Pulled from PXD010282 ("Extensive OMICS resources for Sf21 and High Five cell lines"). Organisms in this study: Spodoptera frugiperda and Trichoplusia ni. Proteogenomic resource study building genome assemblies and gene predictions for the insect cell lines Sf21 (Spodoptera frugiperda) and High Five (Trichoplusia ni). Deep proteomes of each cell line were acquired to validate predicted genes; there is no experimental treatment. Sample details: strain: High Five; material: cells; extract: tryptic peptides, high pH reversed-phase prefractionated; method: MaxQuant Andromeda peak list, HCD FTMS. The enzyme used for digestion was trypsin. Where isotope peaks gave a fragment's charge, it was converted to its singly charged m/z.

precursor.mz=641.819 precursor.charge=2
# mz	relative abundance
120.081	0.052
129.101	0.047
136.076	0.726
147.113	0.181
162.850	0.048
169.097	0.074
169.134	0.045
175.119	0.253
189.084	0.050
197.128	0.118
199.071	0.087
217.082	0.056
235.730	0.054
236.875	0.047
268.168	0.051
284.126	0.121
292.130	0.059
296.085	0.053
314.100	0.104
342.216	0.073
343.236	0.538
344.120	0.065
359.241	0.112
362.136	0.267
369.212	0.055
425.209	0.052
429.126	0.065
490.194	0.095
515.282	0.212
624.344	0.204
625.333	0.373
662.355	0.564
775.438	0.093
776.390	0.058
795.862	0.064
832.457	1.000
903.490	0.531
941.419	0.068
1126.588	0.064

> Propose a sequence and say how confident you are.
ESYAGLFGDPVK (99%)

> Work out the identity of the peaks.
832.457 [y8]; 136.076 [immonium Y]; 662.355 [y6]; 343.236 [y3]; 903.490 [y9]; 362.136 [b3-H2O]; 515.282 [y5]; 147.113 [y1]; 197.128 [internal-PV]; 490.194 [b5-H2O]; 775.438 [y7]; 199.071 [b2-H2O]; 292.130 [internal-YAG]; 217.082 [b2]; 120.081 [immonium F]; 189.084 [a2]; 129.101 [y1-H2O]; 169.134 [internal-PV-CO]

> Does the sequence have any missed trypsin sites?
There are none.